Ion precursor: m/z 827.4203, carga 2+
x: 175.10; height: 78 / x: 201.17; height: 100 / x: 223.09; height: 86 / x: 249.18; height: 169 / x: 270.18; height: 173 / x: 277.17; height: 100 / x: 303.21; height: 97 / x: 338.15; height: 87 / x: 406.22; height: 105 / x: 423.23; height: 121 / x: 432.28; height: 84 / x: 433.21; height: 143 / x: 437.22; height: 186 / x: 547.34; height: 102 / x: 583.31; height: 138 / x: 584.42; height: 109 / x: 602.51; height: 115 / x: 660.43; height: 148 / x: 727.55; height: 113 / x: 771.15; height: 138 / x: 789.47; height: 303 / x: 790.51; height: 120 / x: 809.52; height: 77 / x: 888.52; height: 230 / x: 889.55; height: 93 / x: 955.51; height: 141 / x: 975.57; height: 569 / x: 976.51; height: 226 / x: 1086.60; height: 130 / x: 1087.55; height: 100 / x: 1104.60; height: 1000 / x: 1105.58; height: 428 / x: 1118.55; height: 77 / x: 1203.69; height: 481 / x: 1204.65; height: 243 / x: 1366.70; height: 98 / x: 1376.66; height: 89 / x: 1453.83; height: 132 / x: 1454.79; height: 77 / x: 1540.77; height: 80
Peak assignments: 175.10: y1 +R | 303.21: y2 +K | 432.28: y3 +E | 547.34: y4 +D | 660.43: y5 +I | 789.47: y6 +E | 888.52: y7 +V | 975.57: y8 +S | 1104.60: y9 +E | 1203.69: y10 +V | 602.51: y10++ | 1366.70: y11 +Y | 1453.83: y12 +S | 727.55: y12++ | 1540.77: y13 +S | 771.15: y13++ | 201.17: b2 +IS | 1086.60: y9-H2O | 270.18: b3-H2O | 433.21: b4-H2O | 423.23: a4 | 790.51: y6 M+1 | 889.55: y7 M+1 | 1105.58: y9 M+1 | 1454.79: y12 M+1
Assignment: ISSYVESVEIDEKR (confidence 99%)
Monoisotopic mass: 1652.8257 Da
Explained intensity: 73%
Bond coverage: 13 of 13
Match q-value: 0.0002
Stretches of unproven order: none

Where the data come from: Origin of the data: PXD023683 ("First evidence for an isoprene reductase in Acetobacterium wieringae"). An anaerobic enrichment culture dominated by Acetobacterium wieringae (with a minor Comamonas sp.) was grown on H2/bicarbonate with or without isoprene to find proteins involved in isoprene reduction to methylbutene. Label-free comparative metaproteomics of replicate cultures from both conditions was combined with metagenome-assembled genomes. Sample conditions: organism: enrichment culture (Acetobacterium wieringae and Comamonas sp.); material: cells; medium: H2/bicarbonate minimal medium; treatment: no isoprene; time: 10 days. The digestion used trypsin. Peptides were fragmented with HCD and the spectra were recorded on Orbitrap Fusion Lumos. Fragment m/z values are accurate only to about 0.5.